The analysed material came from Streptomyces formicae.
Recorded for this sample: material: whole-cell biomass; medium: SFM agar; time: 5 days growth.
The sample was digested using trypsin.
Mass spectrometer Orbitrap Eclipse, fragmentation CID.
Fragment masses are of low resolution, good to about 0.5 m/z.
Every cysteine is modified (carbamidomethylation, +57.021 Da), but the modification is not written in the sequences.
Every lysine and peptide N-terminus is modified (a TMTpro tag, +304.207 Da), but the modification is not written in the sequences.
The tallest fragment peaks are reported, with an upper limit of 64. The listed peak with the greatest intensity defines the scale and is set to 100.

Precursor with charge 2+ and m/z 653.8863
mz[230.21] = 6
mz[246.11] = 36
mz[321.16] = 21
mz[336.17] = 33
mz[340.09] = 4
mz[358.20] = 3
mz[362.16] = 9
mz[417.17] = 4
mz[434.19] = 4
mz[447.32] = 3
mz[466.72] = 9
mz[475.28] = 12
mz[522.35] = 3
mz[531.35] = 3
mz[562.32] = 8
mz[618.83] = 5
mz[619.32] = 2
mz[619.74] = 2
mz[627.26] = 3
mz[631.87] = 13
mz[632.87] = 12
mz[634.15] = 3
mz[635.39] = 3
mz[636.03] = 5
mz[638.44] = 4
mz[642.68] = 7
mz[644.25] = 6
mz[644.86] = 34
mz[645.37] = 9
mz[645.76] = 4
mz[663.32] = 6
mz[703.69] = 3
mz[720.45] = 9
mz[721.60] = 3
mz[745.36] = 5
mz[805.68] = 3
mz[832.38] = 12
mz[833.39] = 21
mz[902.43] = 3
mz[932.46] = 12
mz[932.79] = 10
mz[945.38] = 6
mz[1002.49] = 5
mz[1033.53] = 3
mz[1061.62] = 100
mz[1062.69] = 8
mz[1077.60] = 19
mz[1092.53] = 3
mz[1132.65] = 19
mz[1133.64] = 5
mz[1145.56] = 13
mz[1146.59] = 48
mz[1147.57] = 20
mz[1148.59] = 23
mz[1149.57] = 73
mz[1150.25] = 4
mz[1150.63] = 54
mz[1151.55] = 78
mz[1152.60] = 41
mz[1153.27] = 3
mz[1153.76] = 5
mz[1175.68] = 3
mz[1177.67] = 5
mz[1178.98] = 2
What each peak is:
246.11  y2 +AR
644.25  y6
745.36  y7 +T
832.38  y8 +S
362.16  b1 +G
475.28  b2 +L
562.32  b3 +S
663.32  b4 +T
720.45  b5 +G
833.39  b6 +L
932.46  b7 +V
1061.62  b8 +E
1132.65  b9 +A
358.20  y3-NH3
627.26  y6-NH3
447.32  a2
635.39  a4
1033.53  a8
644.86  prec-H2O²⁺
721.60  b5 iso1
1062.69  b8 iso1
1133.64  b9 iso1
Plausible peptides:
1) GLSTGLVEAR - secure
PTMs: only the fixed ones
Monoisotopic mass: 1305.7577 Da
Error: +0.3 ppm
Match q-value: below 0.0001
Neutral mass: 1305.758 Da
Residues whose order the peaks leave open: none